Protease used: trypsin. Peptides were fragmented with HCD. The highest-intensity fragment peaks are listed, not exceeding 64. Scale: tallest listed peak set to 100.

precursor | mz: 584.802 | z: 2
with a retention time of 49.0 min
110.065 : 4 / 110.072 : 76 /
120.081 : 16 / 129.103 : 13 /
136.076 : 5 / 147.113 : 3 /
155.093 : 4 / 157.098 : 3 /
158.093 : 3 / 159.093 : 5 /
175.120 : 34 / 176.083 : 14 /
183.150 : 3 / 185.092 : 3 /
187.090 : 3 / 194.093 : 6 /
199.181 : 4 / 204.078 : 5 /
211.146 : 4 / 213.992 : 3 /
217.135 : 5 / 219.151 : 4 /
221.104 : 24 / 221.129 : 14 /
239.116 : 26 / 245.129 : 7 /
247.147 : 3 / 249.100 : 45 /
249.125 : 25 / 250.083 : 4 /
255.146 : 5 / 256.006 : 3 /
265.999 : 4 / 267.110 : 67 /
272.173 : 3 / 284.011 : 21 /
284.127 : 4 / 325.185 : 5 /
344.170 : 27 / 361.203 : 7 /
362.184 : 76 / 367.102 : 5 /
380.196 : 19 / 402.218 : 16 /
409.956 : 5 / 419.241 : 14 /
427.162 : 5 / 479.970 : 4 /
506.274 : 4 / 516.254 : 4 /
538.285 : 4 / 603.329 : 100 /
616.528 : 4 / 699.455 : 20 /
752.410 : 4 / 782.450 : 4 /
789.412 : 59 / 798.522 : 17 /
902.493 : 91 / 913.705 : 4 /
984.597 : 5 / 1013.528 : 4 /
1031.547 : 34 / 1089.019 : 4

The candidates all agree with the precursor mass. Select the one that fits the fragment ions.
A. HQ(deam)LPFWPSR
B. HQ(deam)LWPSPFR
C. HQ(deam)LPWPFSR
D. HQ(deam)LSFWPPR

Answer: B

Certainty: 0.99
Labelled peaks:
110.072 → imm(H)
120.081 → imm(F)
157.098 → internal-PS-CO
158.093 → y1-NH3
159.093 → imm(W)
175.120 → y1
185.092 → internal-PS
239.116 → a2
245.129 → y4-NH3^2
249.100 → b2-H2O
250.083 → b2-NH3
267.110 → b2
362.184 → b3-H2O
380.196 → b3
402.218 → y3-NH3
419.241 → y3
506.274 → y4
603.329 → y5
789.412 → y6
902.493 → y7
1013.528 → y8-H2O
1031.547 → y8